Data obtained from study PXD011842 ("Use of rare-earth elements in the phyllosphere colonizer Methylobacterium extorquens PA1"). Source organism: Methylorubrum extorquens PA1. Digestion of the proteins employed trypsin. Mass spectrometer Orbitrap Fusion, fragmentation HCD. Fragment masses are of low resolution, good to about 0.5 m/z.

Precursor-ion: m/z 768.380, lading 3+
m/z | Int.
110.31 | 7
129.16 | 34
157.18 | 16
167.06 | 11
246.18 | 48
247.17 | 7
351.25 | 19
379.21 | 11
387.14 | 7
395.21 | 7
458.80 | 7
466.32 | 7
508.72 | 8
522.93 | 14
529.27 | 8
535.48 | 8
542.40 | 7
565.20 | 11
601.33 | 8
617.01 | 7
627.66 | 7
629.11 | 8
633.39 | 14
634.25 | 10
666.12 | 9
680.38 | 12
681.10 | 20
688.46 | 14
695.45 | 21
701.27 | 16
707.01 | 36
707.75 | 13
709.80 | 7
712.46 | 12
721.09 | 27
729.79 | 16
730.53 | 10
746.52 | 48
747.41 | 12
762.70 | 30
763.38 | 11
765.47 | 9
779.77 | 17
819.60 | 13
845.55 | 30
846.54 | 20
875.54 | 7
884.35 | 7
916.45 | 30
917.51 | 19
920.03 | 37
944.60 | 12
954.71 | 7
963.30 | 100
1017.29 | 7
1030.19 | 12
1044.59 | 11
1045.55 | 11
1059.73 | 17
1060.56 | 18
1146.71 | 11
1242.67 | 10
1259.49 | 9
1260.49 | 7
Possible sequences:
1. AIGHSAEYDDSLKAVLSQGDAR | 0.99
Chemical formula: C97H155N29O36 | Calculated monoisotopic mass: 2302.1190 Da | Bond coverage: 14 of 21 | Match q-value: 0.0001 | From protein: Transaldolase (tal, A0AAX3WE21) | Location: 52-73 | Measured neutral mass: 2302.118 Da | Residues the ladder does not order: A1-I2, Y8-D9, D10-S11, S17-D20, A21-R22
Peak identities:
mz,ion
110.31,H immonium
157.18,a2 or y1-H2O
167.06,b2-H2O
246.18,y2
351.25,a4
379.21,b4
458.80,y9++
466.32,b5
522.93,y10++
529.27,y5-NH3
633.39,y6
680.38,y13++
688.46,y19+++
707.01,y20+++
721.09,b14-H2O++
729.79,b14++ or y14-NH3++
746.52,y7
747.41,y7 isotope
762.70,precursor-H2O+++
779.77,b15++
819.60,y15++
845.55,y8
846.54,y8 isotope
884.35,y16++
916.45,y9
917.51,y9 isotope
944.60,b9
963.30,y18++
1044.59,y10
1146.71,b11
1259.49,b12
1260.49,b12 isotope